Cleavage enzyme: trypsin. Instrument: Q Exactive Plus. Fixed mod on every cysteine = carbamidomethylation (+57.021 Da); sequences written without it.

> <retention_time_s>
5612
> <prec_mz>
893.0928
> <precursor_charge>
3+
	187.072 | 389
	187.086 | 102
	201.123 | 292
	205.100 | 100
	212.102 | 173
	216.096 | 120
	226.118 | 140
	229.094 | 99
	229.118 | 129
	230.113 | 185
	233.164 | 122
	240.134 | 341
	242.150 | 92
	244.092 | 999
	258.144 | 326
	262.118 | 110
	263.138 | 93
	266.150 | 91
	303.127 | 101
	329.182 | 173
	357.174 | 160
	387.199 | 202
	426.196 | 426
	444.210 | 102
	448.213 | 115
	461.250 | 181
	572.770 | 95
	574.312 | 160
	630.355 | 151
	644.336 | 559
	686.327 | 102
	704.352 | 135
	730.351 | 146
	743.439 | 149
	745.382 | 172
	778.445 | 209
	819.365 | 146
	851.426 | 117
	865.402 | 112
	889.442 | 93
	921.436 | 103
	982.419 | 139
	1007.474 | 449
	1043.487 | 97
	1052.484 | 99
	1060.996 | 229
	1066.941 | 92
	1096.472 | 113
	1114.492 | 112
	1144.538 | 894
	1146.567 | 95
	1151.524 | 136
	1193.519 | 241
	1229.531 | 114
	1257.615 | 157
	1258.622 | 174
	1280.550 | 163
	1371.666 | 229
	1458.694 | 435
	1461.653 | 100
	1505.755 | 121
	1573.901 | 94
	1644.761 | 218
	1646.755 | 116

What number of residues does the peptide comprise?
Residues: 24.

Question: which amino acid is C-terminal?
Arginine (R).

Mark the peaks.
b3 = 244.09, y10 = 1144.54, y6 = 644.34, y9 = 1007.47, y13 = 1458.69, b5-H2O = 426.20, b2 = 187.07, int GLS-H2O = 240.13, int GLS = 258.14, int LS = 201.12, y18 2+ = 1061.00, y12 = 1371.67, y14 = 1644.76, y11 M+1 = 1258.62, a4 = 329.18, y7 = 745.38, b4 = 357.17, y11 = 1257.62, b7 = 704.35, a3 = 216.10, y4 = 448.21, int FN = 262.12, y16-H2O 2+ = 921.44, b5 = 444.21, y12 2+ = 686.33, int NN = 229.09, y18-NH3 2+ = 1052.48, y10 2+ = 572.77, int AGL = 242.15

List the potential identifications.
DAGLSIFNNTWSNIHDFTPVSGER, probability 0.99

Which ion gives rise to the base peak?
You are looking at b3 at m/z 244.092, which corresponds to the first 3 residues (DAG), charge 1+.

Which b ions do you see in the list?
b2, b3, b4, b5 and b7.

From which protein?
Protein XRP2 (JEQ12_020036, A0A836CP34), residues 161 to 184 (not unique: other genes encoding it, 1).